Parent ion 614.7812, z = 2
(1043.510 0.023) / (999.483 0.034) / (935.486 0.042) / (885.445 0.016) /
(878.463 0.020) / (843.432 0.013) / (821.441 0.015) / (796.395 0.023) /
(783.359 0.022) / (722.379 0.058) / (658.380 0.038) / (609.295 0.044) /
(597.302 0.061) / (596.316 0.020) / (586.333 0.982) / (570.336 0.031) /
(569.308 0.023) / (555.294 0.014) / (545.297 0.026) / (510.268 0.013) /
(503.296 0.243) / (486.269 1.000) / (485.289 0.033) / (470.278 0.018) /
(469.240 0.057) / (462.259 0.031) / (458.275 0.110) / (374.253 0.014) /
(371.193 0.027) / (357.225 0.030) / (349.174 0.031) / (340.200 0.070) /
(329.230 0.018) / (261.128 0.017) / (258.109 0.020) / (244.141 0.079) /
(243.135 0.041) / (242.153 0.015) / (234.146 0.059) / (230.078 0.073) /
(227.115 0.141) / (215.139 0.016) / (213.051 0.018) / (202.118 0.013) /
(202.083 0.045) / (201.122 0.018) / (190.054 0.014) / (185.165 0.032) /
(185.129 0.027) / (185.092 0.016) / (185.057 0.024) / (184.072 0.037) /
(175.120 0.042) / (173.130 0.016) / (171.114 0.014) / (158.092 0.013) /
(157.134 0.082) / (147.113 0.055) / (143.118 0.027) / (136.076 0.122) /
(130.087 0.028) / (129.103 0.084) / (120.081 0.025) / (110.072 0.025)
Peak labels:
147.113 y1
234.146 y2
349.174 y3
462.259 y4
609.295 y5
722.379 y6
885.445 y7
999.483 y9
230.078 b2
129.103 y1-H2O
130.087 y1-NH3
545.297 y5-CH4SO
658.380 y6-CH4SO
821.441 y7-CH4SO
878.463 y8-CH4SO
935.486 y9-CH4SO
213.051 b2-NH3
202.083 a2
136.076 Y immonium
Peptide call: NDGGYLM[Oxidation]IDSK
Est. probability: 90%
Calculated monoisotopic mass: 1227.5442 Da
Bond coverage: 8 of 10
Species: Homo sapiens
Measured neutral mass: 1227.548 Da

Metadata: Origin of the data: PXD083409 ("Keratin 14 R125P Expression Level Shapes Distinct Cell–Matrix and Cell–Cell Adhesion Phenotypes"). Species: Homo sapiens. The sample: material: integrin adhesion complexes from keratinocytes; time: 72 h culture; extract: DTBP-crosslinked integrin adhesion complex isolation, in-gel trypsin digestion. The peptides result from digestion with trypsin. Spectra were acquired on Q Exactive HF.